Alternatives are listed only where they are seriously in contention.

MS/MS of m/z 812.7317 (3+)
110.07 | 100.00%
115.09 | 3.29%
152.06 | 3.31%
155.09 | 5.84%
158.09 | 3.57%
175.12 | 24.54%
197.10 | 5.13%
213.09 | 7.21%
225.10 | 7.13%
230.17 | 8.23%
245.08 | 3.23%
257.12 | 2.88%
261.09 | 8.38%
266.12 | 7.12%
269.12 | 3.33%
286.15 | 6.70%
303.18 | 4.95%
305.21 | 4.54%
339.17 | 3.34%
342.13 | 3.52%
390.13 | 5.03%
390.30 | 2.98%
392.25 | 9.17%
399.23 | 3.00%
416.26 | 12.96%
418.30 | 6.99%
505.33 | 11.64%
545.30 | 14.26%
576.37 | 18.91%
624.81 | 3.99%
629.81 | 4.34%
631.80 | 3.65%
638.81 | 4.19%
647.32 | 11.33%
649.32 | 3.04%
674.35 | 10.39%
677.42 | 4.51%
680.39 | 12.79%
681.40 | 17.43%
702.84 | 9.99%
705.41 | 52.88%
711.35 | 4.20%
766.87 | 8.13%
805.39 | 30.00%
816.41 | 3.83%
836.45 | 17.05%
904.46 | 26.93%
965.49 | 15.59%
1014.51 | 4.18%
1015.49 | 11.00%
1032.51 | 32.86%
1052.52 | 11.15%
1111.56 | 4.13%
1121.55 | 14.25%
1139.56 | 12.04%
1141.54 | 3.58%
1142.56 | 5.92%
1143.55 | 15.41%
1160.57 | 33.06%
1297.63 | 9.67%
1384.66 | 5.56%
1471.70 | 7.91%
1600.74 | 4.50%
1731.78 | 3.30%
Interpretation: (tmtpro)-SLAEMESSHQQVMEELQR
Match confidence: confident
Calculated mass: 2435.1745 Da | Intensity explained: 85% | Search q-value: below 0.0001 | Protein match: TRIO and F-actin-binding protein (TRIOBP, Q9H2D6) | Protein positions: 2114-2131 | Observed mass: 2435.173 Da | Residues whose order the peaks leave open: none
Fragment annotation:
110.07 | 100.00% = H immonium
115.09 | 3.29% = unassigned
152.06 | 3.31% = unassigned
155.09 | 5.84% = unassigned
158.09 | 3.57% = y_1-NH3
175.12 | 24.54% = y_1
197.10 | 5.13% = int. SH-CO
213.09 | 7.21% = unassigned
225.10 | 7.13% = int. SH
230.17 | 8.23% = unassigned
245.08 | 3.23% = unassigned
257.12 | 2.88% = int. QQ
261.09 | 8.38% = int. EM
266.12 | 7.12% = int. HQ
269.12 | 3.33% = unassigned
286.15 | 6.70% = y_2-NH3
303.18 | 4.95% = y_2
305.21 | 4.54% = whole tag
339.17 | 3.34% = unassigned
342.13 | 3.52% = unassigned
390.13 | 5.03% = int. EME
390.30 | 2.98% = unassigned
392.25 | 9.17% = b_1
399.23 | 3.00% = y_3-NH3
416.26 | 12.96% = y_3
418.30 | 6.99% = unassigned
505.33 | 11.64% = b_2
545.30 | 14.26% = y_4
576.37 | 18.91% = b_3
624.81 | 3.99% = unassigned
629.81 | 4.34% = b_9-H2O^2+
631.80 | 3.65% = unassigned
638.81 | 4.19% = b_9^2+
647.32 | 11.33% = unassigned
649.32 | 3.04% = y_10^2+
674.35 | 10.39% = y_5
677.42 | 4.51% = a_4
680.39 | 12.79% = unassigned
681.40 | 17.43% = unassigned
702.84 | 9.99% = b_10^2+
705.41 | 52.88% = b_4
711.35 | 4.20% = unassigned
766.87 | 8.13% = b_11^2+
805.39 | 30.00% = y_6
816.41 | 3.83% = b_12^2+
836.45 | 17.05% = b_5
904.46 | 26.93% = y_7
965.49 | 15.59% = b_6
1014.51 | 4.18% = y_8-H2O
1015.49 | 11.00% = y_8-NH3
1032.51 | 32.86% = y_8
1052.52 | 11.15% = b_7
1111.56 | 4.13% = a_8
1121.55 | 14.25% = b_8-H2O
1139.56 | 12.04% = b_8
1141.54 | 3.58% = unassigned
1142.56 | 5.92% = y_9-H2O
1143.55 | 15.41% = y_9-NH3
1160.57 | 33.06% = y_9
1297.63 | 9.67% = y_10
1384.66 | 5.56% = y_11
1471.70 | 7.91% = y_12
1600.74 | 4.50% = y_13
1731.78 | 3.30% = y_14

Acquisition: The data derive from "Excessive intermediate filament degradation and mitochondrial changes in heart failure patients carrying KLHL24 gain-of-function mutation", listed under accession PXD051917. organism=Homo sapiens. Cardiomyocytes were lysed in SDS, reduced, alkylated, digested with trypsin, labelled with TMTpro, pooled and split into 20 high-pH fractions. FFPE heart tissue was digested label-free. Both were run on nanoLC C18 with Orbitrap Exploris 480 DDA. Proteolysis: trypsin. Data were collected with HCD fragmentation on Orbitrap Exploris 480.